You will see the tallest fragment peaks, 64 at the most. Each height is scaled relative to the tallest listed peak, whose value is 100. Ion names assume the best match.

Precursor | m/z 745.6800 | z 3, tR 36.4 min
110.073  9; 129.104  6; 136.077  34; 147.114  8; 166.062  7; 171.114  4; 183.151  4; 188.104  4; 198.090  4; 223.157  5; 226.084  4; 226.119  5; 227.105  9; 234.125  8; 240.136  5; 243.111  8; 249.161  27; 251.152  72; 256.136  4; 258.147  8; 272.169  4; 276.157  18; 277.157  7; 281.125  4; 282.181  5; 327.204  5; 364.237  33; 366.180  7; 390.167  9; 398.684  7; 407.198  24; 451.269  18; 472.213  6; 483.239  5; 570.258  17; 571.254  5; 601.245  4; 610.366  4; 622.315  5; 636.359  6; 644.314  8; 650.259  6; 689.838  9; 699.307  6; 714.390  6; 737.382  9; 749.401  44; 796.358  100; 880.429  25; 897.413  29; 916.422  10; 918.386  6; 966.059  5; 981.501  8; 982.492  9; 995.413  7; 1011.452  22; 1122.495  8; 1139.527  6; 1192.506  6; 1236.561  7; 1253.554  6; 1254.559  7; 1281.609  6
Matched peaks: 147.114 is y1 +K | 276.157 is y2 +E | 407.198 is y3 +M | 570.258 is y4 +Y | 699.307 is y5 +E | 796.358 is y6 +P | 398.684 is y6^2 | 897.413 is y7 +T | 1011.452 is y8 +N | 1139.527 is y9 +Q | 251.152 is b2 +LH | 364.237 is b3 +I | 451.269 is b4 +S | 749.401 is b7 +PSN | 880.429 is b8 +M | 981.501 is b9 +T | 129.104 is y1-H2O | 258.147 is y2-H2O | 390.167 is y3-NH3 | 1122.495 is y9-NH3 | 223.157 is a2 | 227.105 is internal-PE | 243.111 is internal-QN | 110.073 is imm H | 136.077 is imm Y
Best candidate: LHISPSNMTN(deam)QNTPEYMEK, likely / LHISPSNMTNQNTPEYMEK as its M+1 isotope, long shot / LHISPSNMTNQ(deam)NTPEYMEK, long shot
Protein: Histone deacetylase 2 (HDAC2, Q92769)
Protein positions: 344-362
Protein's organism: Homo sapiens
Precursor neutral mass: 2234.018 Da

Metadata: Sampled organism(s): Homo sapiens. Proteins were cut into peptides with trypsin. Fragmented using HCD.